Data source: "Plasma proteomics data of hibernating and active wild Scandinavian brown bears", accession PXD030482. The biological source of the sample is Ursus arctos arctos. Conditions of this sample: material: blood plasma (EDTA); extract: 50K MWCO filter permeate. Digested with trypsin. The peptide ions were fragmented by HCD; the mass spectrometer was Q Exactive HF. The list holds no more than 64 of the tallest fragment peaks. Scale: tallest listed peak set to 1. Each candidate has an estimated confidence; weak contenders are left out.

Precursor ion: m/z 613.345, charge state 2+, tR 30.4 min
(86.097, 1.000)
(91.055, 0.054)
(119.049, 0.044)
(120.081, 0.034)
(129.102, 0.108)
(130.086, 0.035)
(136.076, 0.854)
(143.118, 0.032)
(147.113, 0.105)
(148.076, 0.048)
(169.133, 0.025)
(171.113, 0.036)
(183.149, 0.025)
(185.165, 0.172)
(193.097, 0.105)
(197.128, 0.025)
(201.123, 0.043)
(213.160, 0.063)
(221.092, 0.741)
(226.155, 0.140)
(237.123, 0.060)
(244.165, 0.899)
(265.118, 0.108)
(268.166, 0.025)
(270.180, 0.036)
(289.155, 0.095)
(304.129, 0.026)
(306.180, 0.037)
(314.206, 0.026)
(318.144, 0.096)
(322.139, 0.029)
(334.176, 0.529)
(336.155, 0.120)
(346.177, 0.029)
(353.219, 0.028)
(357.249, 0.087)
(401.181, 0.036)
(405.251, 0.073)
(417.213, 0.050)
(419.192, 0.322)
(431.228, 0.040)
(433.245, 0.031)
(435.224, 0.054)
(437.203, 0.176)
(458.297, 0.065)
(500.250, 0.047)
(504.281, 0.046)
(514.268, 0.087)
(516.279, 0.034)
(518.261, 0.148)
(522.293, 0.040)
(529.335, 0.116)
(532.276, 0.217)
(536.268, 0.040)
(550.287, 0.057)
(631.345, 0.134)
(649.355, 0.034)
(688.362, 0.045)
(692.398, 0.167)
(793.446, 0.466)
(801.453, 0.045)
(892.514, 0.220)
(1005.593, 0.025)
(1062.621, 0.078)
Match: YGLVTYATIPK
Assignment confidence: high
Mods: none
Share of listed intensity explained: 79%
Bond coverage: 10 of 10
Neutral mass: 1224.675 Da
Stretches of unproven order: none
Fragment ions:
imm. L/I	86.097
y2	244.165
imm. Y	136.076
b2	221.092
b3	334.176
y7	793.446
y8	892.514
int(TYAT)	437.203
int(LV-CO)	185.165
y6	692.398
y2-H2O	226.155
int(TYA)	336.155
y5	529.335
y1-H2O	129.102
int(TY)	265.118
a2	193.097
y1	147.113
int(TYA-H2O)	318.144
y3	357.249
y10	1062.621
a4	405.251
y4	458.297
int(LV)	213.160
int(TY-CO)	237.123
int(VTYA)	435.224
int(VT)	201.123
a3	306.180
int(GL)	171.113
int(GLV)	270.180
y1-NH3	130.086
b5-H2O	516.279
int(GL-CO)	143.118
b4	433.245
int(LVT)	314.206
y9	1005.593